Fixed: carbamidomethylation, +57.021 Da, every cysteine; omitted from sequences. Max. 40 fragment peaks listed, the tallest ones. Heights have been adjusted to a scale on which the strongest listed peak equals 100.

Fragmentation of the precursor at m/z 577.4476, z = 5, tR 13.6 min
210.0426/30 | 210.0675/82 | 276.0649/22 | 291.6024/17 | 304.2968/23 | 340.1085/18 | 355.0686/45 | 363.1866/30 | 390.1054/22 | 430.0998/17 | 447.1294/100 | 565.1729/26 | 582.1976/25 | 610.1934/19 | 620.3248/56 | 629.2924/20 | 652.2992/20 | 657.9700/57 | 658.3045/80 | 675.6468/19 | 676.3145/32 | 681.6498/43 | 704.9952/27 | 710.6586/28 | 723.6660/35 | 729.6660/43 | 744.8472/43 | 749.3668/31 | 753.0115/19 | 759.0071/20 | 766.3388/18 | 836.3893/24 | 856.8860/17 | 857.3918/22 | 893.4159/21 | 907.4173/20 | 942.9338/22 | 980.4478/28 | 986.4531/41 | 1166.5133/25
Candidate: CDNGYSGSASATSHHGKGESGSEGSLSEK
Confidence in the match: high
Calculated monoisotopic mass: 2882.2009 Da; Precursor error: +0.2 ppm; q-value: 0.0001
Fragment assignments: b2 = 276.0649, y3 = 363.1866, b3 = 390.1054, b4-NH3 = 430.0998, b4 = 447.1294, a5 = 582.1976, b5 = 610.1934, y6 = 620.3248, y20 3+ = 657.9700, y20 3+ M+1 = 658.3045, y14 2+ = 676.3145, y21 3+ = 681.6498, y22 3+ = 710.6586, y23 3+ = 729.6660, y15 2+ = 744.8472, y7 = 749.3668, y8 = 836.3893, y17 2+ = 856.8860, y17 2+ M+1 = 857.3918, y9 = 893.4159, y18 2+ = 907.4173, y19 2+ = 942.9338, y10 = 980.4478, y20 2+ = 986.4531, y12 = 1166.5133

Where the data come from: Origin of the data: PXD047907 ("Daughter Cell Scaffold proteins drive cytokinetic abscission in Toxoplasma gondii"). Derived from Toxoplasma gondii GT1. The study characterises Daughter Cell Scaffold proteins (DCS1, DCS2, PP2A-B2/DCS3) needed for cytokinetic abscission in Toxoplasma gondii tachyzoites. HA-tagged auxin-degradable strains and the parental Tir1 strain were used in anti-HA co-immunoprecipitations, with input and bound fractions analysed by mass spectrometry to find interacting partners. Conditions of this sample: material: tachyzoites. The digest was prepared with trypsin. Measurements were performed with Q Exactive as the instrument.